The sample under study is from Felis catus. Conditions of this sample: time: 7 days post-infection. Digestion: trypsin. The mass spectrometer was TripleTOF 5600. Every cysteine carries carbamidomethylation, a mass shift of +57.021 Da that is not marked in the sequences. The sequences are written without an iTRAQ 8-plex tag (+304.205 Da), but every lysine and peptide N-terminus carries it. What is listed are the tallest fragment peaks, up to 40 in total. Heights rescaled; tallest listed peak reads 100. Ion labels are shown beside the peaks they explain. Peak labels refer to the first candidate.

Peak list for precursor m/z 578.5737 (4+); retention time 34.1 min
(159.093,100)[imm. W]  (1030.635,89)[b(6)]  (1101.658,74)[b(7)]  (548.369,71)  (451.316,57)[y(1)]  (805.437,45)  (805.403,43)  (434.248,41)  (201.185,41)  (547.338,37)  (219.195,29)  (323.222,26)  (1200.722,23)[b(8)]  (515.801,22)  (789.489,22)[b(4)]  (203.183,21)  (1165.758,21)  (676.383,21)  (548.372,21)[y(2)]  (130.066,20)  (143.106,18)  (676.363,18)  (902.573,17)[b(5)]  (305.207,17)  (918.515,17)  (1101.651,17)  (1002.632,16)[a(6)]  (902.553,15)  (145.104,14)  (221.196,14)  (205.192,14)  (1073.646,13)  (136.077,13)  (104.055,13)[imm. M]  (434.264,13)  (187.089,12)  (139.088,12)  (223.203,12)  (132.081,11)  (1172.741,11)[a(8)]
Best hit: RINTLQAVWMMDPK
Certainty: almost certain, 99%
Other candidates: none found
Elemental formula: C89[13C]14H171N27[15N]2O26S2
Calculated mass: 2310.2802 Da
Share of listed intensity explained: 40%
Backbone bonds with an ion: 7 of 13
Protein match: Histidine kinase/HSP90-like ATPase domain-containing protein (TRAP1, A0ABI7WSF0)
Residues: 305-318
Protein's organism: Felis catus
Observed mass: 2310.266 Da
Stretches of unproven order: R1-T4, W9-D12